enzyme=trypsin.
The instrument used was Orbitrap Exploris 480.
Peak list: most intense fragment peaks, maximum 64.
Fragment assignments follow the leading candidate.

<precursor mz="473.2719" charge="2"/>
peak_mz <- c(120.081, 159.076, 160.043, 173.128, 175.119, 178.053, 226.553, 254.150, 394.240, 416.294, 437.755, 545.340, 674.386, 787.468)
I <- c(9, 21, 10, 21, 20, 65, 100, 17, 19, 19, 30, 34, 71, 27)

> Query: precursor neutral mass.
944.529 Da; that is (m/z − 1.00728) times 2.

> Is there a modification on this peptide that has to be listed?
No.

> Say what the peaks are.
ion	m/z
y5	674.386
y4	545.340
y7²⁺	437.755
y6	787.468
b2	159.076
y1	175.119
y3	416.294
y6²⁺	394.240
b3-H2O	254.150

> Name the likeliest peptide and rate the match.
1. ASLEELKR, 0.99

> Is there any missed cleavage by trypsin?
1, namely after K7.

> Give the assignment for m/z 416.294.
It is y3 at m/z 416.294: the last 3 residues (LKR), charge 1+.